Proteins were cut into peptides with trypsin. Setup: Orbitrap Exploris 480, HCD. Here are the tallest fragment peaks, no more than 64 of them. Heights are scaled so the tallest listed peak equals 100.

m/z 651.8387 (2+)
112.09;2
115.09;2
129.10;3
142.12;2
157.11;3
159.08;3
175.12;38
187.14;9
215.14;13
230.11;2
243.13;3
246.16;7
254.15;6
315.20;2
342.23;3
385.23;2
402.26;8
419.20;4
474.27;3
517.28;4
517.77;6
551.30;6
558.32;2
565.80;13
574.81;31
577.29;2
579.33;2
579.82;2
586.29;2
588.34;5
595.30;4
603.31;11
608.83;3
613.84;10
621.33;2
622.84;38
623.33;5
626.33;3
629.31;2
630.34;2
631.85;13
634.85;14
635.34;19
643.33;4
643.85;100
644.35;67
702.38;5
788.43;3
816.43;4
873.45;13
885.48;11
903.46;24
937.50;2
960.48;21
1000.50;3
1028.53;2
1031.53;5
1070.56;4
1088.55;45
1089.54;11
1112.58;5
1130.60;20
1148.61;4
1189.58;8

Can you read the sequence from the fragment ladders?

Precursor m/z 651.8387, charge 2+, neutral mass 1301.663 Da.

y series, C-terminal residue first, counted from water plus a proton (19.018):
y1 175.12: +156.10 = R
y2 246.16: +71.04 = A
y4 474.27: +228.11 = possibly D + L/I, or E + V, or M + P (order not shown)
y5 603.31: +129.04 = E
y6 702.38: +99.07 = V
y7 816.43: +114.05 = N
y8 873.45: +57.02 = G
y9 960.48: +87.03 = S
y ion 1189.58: +229.10 = possibly Q + T (order not shown)
Interval from the last y ion to the full peptide (MH+): 113.09 = L/I

Reading, N- to C-terminus: L<229.10>SGNVE<228.11>AR (unresolved stretches are given as masses). Read L as L or I.

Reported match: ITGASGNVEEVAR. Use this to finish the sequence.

Gap 229.10 -> TGA (229.106)
Gap 228.11 -> EV (228.111)
Peptide mass: 1301.658 Da (calculated).

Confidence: 0.99
Ions assigned:
immonium R-NH3	112.09
y1-H2O	157.11
y1	175.12
a2	187.14
b2	215.14
internal TGA	230.11
y2	246.16
b3-H2O	254.15
y4	474.27
y12^2+	595.30
y5	603.31
precursor-NH3^2+	643.33
y6	702.38
y7	816.43
y8	873.45
y9	960.48
y12	1189.58